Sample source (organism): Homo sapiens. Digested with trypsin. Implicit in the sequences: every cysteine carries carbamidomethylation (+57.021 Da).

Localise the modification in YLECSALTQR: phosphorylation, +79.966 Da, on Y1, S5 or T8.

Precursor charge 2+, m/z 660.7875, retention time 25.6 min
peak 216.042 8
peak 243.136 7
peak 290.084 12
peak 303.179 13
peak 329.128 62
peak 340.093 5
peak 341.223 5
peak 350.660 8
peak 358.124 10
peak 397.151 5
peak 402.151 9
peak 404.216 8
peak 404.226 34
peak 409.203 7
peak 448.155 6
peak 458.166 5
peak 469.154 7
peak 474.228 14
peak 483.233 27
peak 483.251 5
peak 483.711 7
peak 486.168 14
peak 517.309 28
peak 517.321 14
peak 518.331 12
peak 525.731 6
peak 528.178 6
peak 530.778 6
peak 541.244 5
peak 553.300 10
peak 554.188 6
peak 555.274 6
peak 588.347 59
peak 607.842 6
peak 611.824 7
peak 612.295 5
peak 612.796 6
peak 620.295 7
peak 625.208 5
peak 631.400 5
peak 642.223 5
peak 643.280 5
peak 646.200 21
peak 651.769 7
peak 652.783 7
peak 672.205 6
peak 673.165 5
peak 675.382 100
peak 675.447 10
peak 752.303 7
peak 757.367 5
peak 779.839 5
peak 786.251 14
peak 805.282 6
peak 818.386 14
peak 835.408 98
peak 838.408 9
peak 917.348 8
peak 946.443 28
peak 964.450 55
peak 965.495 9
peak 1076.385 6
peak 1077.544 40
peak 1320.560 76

Agreement with y6 at 675.382, y7 at 835.408 and y8 at 964.450 is found for Y1 but not for S5. y5 at 588.347, y6 at 675.382 and y7 at 835.408 can be matched with the modification on Y1, but not with it on T8. Answer: Y1 (Y[+79.9663]LECSALTQR).

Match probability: 0.99
Fragment ions: 216.042 a1, 243.136 int. LE, 290.084 int. EC, 303.179 y2, 329.128 a2, 404.226 y3, 409.203 y7-H2O++, 458.166 a3, 486.168 b3, 517.309 y4, 588.347 y5, 646.200 b4, 651.769 parent-H2O++, 675.382 y6, 786.251 b6-H2O, 818.386 y7-NH3, 835.408 y7, 917.348 b7, 946.443 y8-H2O, 964.450 y8, 1077.544 y9